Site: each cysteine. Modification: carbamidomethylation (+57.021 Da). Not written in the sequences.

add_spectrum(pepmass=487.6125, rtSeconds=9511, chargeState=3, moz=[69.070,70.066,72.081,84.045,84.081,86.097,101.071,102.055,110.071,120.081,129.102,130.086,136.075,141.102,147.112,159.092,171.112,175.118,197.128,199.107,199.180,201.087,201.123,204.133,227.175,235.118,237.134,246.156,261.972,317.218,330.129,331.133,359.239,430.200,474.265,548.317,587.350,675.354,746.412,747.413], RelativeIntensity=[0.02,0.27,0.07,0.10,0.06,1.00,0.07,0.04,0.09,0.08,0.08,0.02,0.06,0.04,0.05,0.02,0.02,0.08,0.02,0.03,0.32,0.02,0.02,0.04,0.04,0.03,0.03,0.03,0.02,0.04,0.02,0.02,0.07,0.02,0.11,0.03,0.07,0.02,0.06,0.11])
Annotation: 175.118 y1; 246.156 y2; 359.239 y3; 474.265 y4; 587.350 y5; 548.317 b5; 746.412 b7; 171.112 TP-CO internal; 199.107 TP internal; 201.123 VT internal; 235.118 PH internal; 237.134 HV internal; 70.066 Imm-P; 72.081 Imm-V; 84.045 Imm-Q-NH3; 86.097 Imm-L/I; 101.071 Imm-Q; 110.071 Imm-H
Assignment: LPHVTPTQIDIAR
Confidence: confident, 99%
Formula: C65H109N19O19
Theoretical neutral mass: 1459.8147 Da
Precursor error: +0.7 ppm
Cleavages seen: 7 of 12
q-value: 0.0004
Measured neutral mass: 1459.816 Da

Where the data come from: The sample is from Trichoplax sp. H2. Digestion protease: trypsin. Fragmentation: HCD; instrument: Q Exactive.